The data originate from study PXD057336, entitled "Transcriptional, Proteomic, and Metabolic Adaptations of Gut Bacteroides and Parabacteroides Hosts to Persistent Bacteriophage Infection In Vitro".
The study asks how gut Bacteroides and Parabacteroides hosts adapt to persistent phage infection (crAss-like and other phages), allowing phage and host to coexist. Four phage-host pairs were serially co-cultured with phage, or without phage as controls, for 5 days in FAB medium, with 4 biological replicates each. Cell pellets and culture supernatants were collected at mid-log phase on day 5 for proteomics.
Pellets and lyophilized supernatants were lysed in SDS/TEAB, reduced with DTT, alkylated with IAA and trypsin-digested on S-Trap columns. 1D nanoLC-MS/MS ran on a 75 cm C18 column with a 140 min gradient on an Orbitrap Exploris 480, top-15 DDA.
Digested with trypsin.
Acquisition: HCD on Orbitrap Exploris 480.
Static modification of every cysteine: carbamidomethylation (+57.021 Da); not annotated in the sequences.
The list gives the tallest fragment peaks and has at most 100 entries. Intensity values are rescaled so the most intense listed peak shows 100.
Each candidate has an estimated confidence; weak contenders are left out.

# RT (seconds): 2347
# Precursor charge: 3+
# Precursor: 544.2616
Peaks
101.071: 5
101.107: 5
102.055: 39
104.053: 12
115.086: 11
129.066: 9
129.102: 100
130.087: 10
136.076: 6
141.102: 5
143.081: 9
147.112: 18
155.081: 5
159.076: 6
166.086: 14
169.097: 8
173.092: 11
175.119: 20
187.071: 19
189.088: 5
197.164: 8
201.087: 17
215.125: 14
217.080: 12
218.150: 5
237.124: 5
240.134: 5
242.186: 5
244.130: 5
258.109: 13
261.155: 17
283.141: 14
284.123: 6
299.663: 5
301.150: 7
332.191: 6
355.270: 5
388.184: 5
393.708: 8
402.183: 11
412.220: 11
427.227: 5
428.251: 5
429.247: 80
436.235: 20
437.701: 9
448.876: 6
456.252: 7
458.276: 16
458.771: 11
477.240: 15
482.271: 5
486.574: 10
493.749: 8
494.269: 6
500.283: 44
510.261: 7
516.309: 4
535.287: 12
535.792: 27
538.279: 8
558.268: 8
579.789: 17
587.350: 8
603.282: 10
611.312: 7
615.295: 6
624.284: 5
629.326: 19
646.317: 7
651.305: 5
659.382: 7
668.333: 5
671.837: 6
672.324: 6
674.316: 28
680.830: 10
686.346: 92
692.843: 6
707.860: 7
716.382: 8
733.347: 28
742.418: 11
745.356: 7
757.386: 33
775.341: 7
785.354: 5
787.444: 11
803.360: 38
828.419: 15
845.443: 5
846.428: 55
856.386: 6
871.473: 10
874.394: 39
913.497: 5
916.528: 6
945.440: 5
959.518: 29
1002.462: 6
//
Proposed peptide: AEKVDMEAAGEAPANK
Certainty: 0.99
Modified residues: none
Chemical formula: C67H111N19O26S
Error: -2.4 ppm
Explained intensity: 58%
Bonds covered: 12 of 15
Protein: Small ribosomal subunit protein uS2 (rpsB, A0AB37MFR7)
Position in protein: 230-245
Species: Bacteroides intestinalis
Observed mass: 1629.763 Da
Peak annotations:
y(1)-H2O 129.102
y(7) 686.346
y(4) 429.247
y(5) 500.283
b(8) 874.394
imm(E) 102.055
b(7) 803.360
y(8) 757.386
b(6) 674.316
GE internal 187.071
y(6) 629.326
y(1) 147.112
b(2) 201.087
y(2) 261.155
y(9) 828.419
y(4) 2+ 215.125
PAN internal 283.141
AGE internal 258.109
imm(M) 104.053
a(2) 173.092
b(7) 2+ 402.183
y(4)-NH3 412.220
AA-CO internal 115.086
y(1)-NH3 130.087
b(8) 2+ 437.701
AG internal 129.066
AA internal 143.081
AP internal 169.097
y(6)-H2O 611.312
b(10) 1002.462
GE-CO internal 159.076
y(3) 332.191
b(8)-H2O 856.386
b(7)-H2O 785.354
APA internal 240.134
AG-CO internal 101.071
b(9) 945.440
imm(K) 101.107
y(2)-NH3 244.130
y(7)-H2O 668.333
b(4) 428.251
AP-CO internal 141.102
Likely also present: KLLSQEVDR, 2+, precursor 544.31. Ions: y(1) 175.119, b(2) 242.186, b(3) 355.270, y(5) 646.317, y(6) 733.347, y(7) 846.428, b(8) 913.497, y(8) 959.518